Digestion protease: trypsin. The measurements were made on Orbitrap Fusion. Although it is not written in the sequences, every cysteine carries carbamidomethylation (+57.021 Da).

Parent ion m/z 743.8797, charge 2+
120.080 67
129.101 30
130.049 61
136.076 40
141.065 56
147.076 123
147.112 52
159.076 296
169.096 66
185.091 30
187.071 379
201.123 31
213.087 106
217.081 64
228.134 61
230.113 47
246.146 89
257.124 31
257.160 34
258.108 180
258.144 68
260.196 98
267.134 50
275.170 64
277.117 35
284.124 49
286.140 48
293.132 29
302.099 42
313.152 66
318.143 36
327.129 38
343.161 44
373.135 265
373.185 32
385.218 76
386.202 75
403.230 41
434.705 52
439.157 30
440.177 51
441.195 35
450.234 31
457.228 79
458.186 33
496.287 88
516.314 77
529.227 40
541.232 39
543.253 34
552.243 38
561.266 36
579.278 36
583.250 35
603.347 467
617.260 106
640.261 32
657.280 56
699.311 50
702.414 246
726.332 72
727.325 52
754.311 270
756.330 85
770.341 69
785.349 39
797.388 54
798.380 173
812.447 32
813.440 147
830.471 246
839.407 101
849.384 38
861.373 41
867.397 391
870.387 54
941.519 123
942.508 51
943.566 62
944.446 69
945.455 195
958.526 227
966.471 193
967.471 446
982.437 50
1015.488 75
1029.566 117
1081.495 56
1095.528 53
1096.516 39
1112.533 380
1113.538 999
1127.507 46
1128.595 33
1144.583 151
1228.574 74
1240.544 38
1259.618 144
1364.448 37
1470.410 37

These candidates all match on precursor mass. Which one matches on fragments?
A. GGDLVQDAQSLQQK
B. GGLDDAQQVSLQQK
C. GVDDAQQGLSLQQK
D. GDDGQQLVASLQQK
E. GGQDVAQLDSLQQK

B - GGLDDAQQVSLQQK.

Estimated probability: 0.99
Identified fragments: 147.112 [y1], 275.170 [y2], 403.230 [y3], 516.314 [y4], 603.347 [y5], 702.414 [y6], 830.471 [y7], 958.526 [y8], 1029.566 [y9], 1144.583 [y10], 1259.618 [y11], 228.134 [b3], 343.161 [b4], 458.186 [b5], 529.227 [b6], 657.280 [b7], 785.349 [b8], 129.101 [y1-18], 257.160 [y2-18], 258.144 [y2-17], 385.218 [y3-18], 386.202 [y3-17], 813.440 [y7-17], 440.177 [b5-18], 640.261 [b7-17], 286.140 [internal GLD], 302.099 [internal DDA]